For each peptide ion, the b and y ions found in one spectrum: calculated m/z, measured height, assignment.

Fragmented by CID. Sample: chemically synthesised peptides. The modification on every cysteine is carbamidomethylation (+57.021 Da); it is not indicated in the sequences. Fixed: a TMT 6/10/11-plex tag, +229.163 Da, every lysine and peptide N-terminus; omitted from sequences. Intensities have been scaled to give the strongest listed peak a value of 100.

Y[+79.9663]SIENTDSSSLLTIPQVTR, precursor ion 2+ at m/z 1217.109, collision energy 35
473.20 5 b_1
503.29 1 y_4
560.23 3 b_2
600.35 100 y_5
673.32 7 b_3
713.43 21 y_6
802.36 17 b_4
814.48 28 y_7
816.43 2 y_15²⁺
916.40 10 b_5
927.56 21 y_8
937.50 2 y_17²⁺
981.01 1 y_18²⁺
1017.45 3 b_6
1040.65 10 y_9
1127.68 13 y_10
1132.48 73 b_7
1219.51 1 b_8
1301.74 70 y_12
1306.54 2 b_9
1393.57 1 b_10
1416.77 8 y_13
1506.66 4 b_11
1517.82 8 y_14
1619.74 22 b_12
1631.86 13 y_15
1720.79 1 b_13
1760.90 7 y_16
1833.87 10 b_14
1873.99 2 y_17
1961.02 4 y_18

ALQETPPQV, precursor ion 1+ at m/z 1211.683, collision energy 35
414.29 5 b_2
440.25 14 y_4
541.30 1 y_5
542.35 14 b_3
671.39 43 b_4
772.44 100 b_5
869.49 3 b_6
911.48 1 y_8
1094.60 18 b_8

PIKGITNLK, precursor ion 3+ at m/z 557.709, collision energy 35
376.28 57 y_1
399.29 43 b_3²⁺
427.80 43 b_4²⁺
440.31 24 b_2
484.34 100 b_5²⁺
489.36 24 y_2
534.86 48 b_6²⁺
591.88 57 b_7²⁺
603.40 38 y_3
616.41 57 y_7²⁺
648.43 57 b_8²⁺
672.95 24 y_8²⁺
704.45 86 y_4
817.53 5 y_5
874.56 24 y_6
967.67 5 b_5

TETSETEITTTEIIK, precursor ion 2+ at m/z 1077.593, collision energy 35
331.22 4 b_1
376.28 53 y_1
460.26 20 b_2
489.36 41 y_2
561.31 27 b_3
602.44 45 y_3
648.34 27 b_4
689.41 2 y_10²⁺
731.49 26 y_4
753.93 4 y_11²⁺
777.38 50 b_5
832.53 37 y_5
878.43 27 b_6
933.58 37 y_6
1007.47 97 b_7
1034.63 100 y_7
1120.56 84 b_8
1147.71 46 y_8
1221.60 31 b_9
1276.76 25 y_9
1322.65 8 b_10
1377.80 37 y_10
1423.70 5 b_11
1506.85 14 y_11
1552.74 28 b_12
1593.88 23 y_12
1665.83 27 b_13
1694.93 20 y_13
1778.91 29 b_14
1823.97 7 y_14

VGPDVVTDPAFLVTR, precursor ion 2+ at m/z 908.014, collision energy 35
329.24 4 b_1
386.26 2 b_2
598.34 25 b_4
697.41 5 b_5
796.48 5 b_6
803.48 100 y_7
1012.55 77 b_8
1019.55 4 y_9
1118.62 4 y_10
1180.64 1 b_10
1217.69 19 y_11
1327.71 1 b_11
1429.77 3 y_13
1440.79 1 b_12
1486.79 9 y_14
1640.91 1 b_14

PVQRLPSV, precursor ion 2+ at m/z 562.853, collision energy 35
205.12 6 y_2
302.17 40 y_3
327.22 1 b_1
355.73 100 b_4²⁺
399.75 5 y_7²⁺
412.27 47 b_5²⁺
415.26 16 y_4
426.29 28 b_2
460.80 18 b_6²⁺
504.31 51 b_7²⁺
571.36 12 y_5
699.41 18 y_6
710.45 15 b_4
798.48 12 y_7
823.54 15 b_5

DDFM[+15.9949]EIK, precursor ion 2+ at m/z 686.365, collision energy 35
345.20 22 b_1
376.28 46 y_1
460.22 100 b_2
489.36 54 y_2
514.27 3 y_6²⁺
607.29 14 b_3
618.40 14 y_3
754.33 8 b_4
765.44 8 y_4
883.37 42 b_5
912.51 50 y_5
996.45 30 b_6
1027.53 23 y_6

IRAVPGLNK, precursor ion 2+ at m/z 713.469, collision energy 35
343.25 6 b_1
376.28 28 y_1
379.24 2 y_5²⁺
490.32 13 y_2
499.36 16 b_2
525.83 5 b_8²⁺
542.35 12 y_8²⁺
570.39 11 b_3
603.40 5 y_3
660.42 7 y_4
669.46 40 b_4
757.48 100 y_5
766.51 2 b_5
823.54 3 b_6
856.55 13 y_6
927.58 24 y_7
936.62 11 b_7
1050.66 19 b_8
1083.68 3 y_8

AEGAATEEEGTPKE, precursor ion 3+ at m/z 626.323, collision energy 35
301.21 16 b_1
352.21 6 y_4²⁺
380.72 1 y_5²⁺
430.25 9 b_2
445.25 2 y_6²⁺
487.27 3 b_3
505.32 6 y_2
509.77 3 y_7²⁺
558.31 16 b_4
574.29 1 y_8²⁺
602.37 100 y_3
629.35 11 b_5
695.85 1 y_11²⁺
703.42 8 y_4
724.36 1 y_12²⁺
730.39 19 b_6
760.44 13 y_5
859.44 26 b_7
889.48 2 y_6
988.48 12 b_8
1117.52 11 b_9
1174.54 2 b_10
1275.59 4 b_11